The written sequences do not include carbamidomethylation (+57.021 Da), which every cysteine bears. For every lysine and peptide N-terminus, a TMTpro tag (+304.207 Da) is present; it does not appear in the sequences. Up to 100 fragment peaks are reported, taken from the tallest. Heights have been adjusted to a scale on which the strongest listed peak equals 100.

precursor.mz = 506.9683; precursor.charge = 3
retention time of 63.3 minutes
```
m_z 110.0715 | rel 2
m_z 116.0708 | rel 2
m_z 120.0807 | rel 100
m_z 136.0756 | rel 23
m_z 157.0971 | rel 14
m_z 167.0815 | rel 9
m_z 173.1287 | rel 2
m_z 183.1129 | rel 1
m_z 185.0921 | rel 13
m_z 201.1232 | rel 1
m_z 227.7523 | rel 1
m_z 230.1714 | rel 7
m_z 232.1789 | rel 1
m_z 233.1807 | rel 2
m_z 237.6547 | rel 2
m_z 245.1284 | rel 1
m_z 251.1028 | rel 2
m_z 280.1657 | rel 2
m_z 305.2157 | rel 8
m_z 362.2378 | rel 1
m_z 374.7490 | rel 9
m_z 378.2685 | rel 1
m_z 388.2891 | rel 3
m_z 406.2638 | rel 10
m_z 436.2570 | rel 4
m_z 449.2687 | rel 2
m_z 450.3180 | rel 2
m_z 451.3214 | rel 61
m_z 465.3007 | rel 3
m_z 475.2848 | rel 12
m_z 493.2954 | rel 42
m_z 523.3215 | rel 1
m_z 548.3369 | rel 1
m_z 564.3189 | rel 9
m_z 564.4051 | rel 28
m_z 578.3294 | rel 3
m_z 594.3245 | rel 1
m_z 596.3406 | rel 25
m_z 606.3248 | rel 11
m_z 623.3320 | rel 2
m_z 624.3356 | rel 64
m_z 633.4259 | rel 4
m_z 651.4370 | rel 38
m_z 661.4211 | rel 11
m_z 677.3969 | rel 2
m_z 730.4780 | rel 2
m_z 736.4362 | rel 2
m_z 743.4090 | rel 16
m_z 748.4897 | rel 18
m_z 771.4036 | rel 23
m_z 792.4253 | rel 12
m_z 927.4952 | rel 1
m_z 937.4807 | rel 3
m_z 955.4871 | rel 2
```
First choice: TSMFPSLK (very high)
PTMs: only the fixed ones
Elemental formula: C57[13C]14H117N11[15N]4O18S
Monoisotopic mass: 1517.8773 Da
Precursor mass error: +3.8 ppm
Cleavages seen: 7 of 7
Species: Homo sapiens
Observed mass: 1517.883 Da
Order not shown by the fragments: none
Annotation: 451.3214 y(1)+, 564.4051 y(2)+, 651.4370 y(3)+, 748.4897 y(4)+, 374.7490 y(4)++, 406.2638 b(1)+, 493.2954 b(2)+, 624.3356 b(3)+, 771.4036 b(4)+, 955.4871 b(6)+, 633.4259 y(3)-H2O+, 730.4780 y(4)-H2O+, 475.2848 b(2)-H2O+, 606.3248 b(3)-H2O+, 937.4807 b(6)-H2O+, 378.2685 a(1)+, 465.3007 a(2)+, 596.3406 a(3)+, 743.4090 a(4)+, 927.4952 a(6)+, 157.0971 internal-PS-CO, 167.0815 internal-PS-H2O, 173.1287 internal-SL-CO, 183.1129 internal-SL-H2O, 185.0921 internal-PS, 201.1232 internal-SL, 245.1284 internal-FP, 120.0807 imm F, 305.2157 tag ion

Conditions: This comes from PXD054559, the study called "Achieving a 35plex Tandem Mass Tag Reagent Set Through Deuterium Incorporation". Species: Homo sapiens. The sample: material: cells. Proteolysis was carried out with trypsin. Fragmentation = HCD.